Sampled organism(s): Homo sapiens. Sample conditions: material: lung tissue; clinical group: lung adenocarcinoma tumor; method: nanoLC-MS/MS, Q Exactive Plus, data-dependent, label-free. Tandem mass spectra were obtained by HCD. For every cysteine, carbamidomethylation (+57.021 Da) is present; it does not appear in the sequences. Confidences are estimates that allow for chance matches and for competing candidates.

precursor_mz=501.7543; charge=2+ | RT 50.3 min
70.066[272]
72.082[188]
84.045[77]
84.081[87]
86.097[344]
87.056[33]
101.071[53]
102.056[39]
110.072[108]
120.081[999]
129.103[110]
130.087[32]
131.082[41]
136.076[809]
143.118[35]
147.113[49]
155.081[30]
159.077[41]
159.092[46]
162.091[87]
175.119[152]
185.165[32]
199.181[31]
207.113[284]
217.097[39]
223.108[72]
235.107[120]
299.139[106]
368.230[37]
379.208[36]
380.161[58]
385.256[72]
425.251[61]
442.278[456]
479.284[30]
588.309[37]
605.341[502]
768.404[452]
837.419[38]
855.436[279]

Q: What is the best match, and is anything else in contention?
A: FSYYGPLR (almost certain)

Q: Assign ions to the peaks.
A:
- 70.066: P immonium
- 86.097: L/I immonium
- 120.081: F immonium
- 136.076: Y immonium
- 155.081: int(GP)
- 175.119: y1
- 207.113: a2
- 217.097: b2-H2O
- 235.107: b2
- 368.230: y3-NH3
- 380.161: b3-H2O
- 385.256: y3
- 425.251: y4-NH3
- 442.278: y4
- 588.309: y5-NH3
- 605.341: y5
- 768.404: y6
- 837.419: y7-H2O
- 855.436: y7

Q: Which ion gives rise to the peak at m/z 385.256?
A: The identity of the m/z 385.256 peak is y3: the last 3 residues (PLR), charge 1+.